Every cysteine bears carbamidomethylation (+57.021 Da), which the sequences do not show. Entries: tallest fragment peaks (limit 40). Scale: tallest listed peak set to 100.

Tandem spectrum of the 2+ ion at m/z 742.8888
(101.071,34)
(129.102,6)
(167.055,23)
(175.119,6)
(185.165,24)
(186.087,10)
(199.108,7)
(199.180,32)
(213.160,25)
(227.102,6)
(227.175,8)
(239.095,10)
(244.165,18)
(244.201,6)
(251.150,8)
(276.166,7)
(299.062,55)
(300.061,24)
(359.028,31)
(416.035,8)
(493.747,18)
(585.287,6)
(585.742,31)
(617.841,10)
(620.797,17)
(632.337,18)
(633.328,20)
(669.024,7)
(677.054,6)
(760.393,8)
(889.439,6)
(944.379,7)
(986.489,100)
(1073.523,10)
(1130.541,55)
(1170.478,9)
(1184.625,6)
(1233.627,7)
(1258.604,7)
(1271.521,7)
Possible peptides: {"LLQGSPEQGEAVTR": "99%"}
Formula: C62H105N19O23
Monoisotopic mass: 1483.7631 Da
Matched intensity: 50%
Backbone bonds with an ion: 9 of 13
Protein: U6 snRNA (guanine-N(2))-methyltransferase THUMPD2 (Thumpd2, Q9CZB3)
Location: 168-181
Fragment matches: y9 = 986.489, y11 = 1130.541, imm Q = 101.071, a2 = 199.180, y9²⁺ = 493.747, y6 = 632.337, y12-H2O²⁺ = 620.797, internal QG = 186.087, y10 = 1073.523, y7 = 760.393, b2 = 227.175, y12 = 1258.604, y2 = 276.166, internal PE-CO = 199.108, internal PE = 227.102, y1 = 175.119, y8 = 889.439

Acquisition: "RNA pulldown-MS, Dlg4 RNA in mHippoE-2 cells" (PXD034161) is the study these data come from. Sample source (organism): Mus musculus. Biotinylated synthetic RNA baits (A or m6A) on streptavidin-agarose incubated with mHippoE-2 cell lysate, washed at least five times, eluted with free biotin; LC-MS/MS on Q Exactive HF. Conditions of this sample: strain: mHippoE-2; material: hippocampal cell line lysate; extract: RNA pulldown, streptavidin-agarose, biotin elution. Proteins were subjected to digestion with trypsin. Instrument for these spectra: Q Exactive HF.